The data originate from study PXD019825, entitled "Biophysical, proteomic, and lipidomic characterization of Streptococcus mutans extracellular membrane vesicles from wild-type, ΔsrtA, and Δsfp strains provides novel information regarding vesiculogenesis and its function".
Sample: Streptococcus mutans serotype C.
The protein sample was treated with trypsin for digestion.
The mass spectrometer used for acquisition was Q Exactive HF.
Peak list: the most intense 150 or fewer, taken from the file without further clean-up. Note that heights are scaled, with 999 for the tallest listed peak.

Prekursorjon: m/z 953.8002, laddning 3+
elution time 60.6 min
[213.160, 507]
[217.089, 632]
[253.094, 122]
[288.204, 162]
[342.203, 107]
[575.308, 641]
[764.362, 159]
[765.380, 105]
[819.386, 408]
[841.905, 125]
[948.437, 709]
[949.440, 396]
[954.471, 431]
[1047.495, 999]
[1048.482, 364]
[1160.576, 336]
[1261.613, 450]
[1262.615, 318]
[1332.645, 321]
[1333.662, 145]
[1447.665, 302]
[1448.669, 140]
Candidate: VLEETKTYPVDHDATIVEEDGTEIR (probable, 90%)
Mods: none
Elemental formula: C123H195N31O47
Precursor mass error: -1.2 ppm
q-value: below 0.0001
Organism: Streptococcus mutans
Ion assignments: 213.16 b(2), 253.09 int(DH), 288.20 y(2), 342.20 b(3), 575.31 y(5), 764.36 b(13)(2+), 819.39 y(7), 841.91 b(15)-NH3(2+), 948.44 y(8), 949.44 y(8) 13C, 1047.50 y(9), 1160.58 y(10), 1261.61 y(11), 1262.62 y(11) 13C, 1332.65 y(12), 1447.67 y(13), 1448.67 y(13) 13C